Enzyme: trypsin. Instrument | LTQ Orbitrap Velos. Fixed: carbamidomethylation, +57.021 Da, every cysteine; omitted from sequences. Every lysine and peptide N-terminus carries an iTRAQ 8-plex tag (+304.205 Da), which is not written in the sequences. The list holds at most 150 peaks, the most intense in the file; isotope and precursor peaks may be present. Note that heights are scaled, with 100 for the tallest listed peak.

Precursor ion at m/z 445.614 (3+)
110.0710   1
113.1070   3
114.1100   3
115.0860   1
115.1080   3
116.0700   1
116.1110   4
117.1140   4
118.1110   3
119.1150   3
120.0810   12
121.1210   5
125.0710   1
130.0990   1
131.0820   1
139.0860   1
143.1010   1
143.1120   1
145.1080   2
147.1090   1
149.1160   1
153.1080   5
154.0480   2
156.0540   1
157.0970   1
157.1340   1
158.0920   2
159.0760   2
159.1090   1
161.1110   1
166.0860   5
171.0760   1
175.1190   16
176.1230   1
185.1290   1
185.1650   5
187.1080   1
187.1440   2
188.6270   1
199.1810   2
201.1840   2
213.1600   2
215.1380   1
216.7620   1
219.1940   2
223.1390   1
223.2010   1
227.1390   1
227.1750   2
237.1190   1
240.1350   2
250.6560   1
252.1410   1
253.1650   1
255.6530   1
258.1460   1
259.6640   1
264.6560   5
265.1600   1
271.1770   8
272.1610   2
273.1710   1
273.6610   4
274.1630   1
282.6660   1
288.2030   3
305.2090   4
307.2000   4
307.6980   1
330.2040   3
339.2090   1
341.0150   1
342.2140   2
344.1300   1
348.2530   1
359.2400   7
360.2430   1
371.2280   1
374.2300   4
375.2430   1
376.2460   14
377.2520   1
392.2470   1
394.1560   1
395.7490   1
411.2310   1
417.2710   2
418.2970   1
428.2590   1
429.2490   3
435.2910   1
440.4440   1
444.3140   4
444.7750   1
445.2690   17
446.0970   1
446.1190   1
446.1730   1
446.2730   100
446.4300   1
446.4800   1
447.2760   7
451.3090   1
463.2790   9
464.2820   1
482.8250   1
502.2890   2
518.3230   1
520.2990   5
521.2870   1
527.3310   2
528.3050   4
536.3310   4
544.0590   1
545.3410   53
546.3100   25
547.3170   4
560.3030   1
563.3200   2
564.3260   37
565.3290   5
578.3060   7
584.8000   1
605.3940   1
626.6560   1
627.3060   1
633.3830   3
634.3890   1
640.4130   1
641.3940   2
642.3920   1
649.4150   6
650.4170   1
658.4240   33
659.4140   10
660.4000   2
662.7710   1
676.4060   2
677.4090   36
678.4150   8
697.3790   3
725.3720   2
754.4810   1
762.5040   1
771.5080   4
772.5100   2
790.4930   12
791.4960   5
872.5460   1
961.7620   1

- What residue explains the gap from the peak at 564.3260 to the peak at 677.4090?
  The gap is 113.0830, which matches leucine or isoleucine (L/I), residue mass 113.0841.

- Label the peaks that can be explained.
  y5	545.3410
b3	564.3260
b4	677.4090
y6	658.4240
b3-H2O	546.3100
y1	175.1190
b1	376.2460
b5	790.4930
b4-H2O	659.4140
b2	463.2790
y2-NH3	271.1770
b4 iso1	678.4150
y3	359.2400
a4	649.4150
b3 iso1	565.3290
reporter ion	121.1210
LV-CO internal	185.1650
b5 iso1	791.4960
y5-NH3++	264.6560
y7	771.5080
y5-NH3	528.3050
reporter ion	116.1110
b3-H2O iso1	547.3170
a3	536.3310
reporter ion	117.1140
tag ion	305.2090
reporter ion	113.1070
y4-NH3	429.2490
reporter ion	119.1150
reporter ion	115.1080
reporter ion	114.1100
y2	288.2030
reporter ion	118.1110
y1-NH3	158.0920
SAL internal	272.1610
LV internal	213.1600
y3-NH3	342.2140
y5-H2O	527.3310
y7 iso1	772.5100
LL-CO internal	199.1810
y6-NH3	641.3940
SA internal	159.0760
TL-CO internal	187.1440
LL internal	227.1750
AL-CO internal	157.1340
a4 iso1	650.4170
y5++	273.1710
y6-H2O	640.4130
a1	348.2530
LVSA internal	371.2280
b1 iso1	377.2520
AL internal	185.1290
a2	435.2910
y4-H2O	428.2590
y7-NH3	754.4810
VS internal	187.1080
SA-CO internal	131.0820
y1 iso1	176.1230
y3 iso1	360.2430
b2 iso1	464.2820
TL internal	215.1380
y8	872.5460
y5-NH3++ iso1	265.1600
y6-NH3 iso1	642.3920

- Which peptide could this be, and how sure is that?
  1) ASTLLVSALR (99%)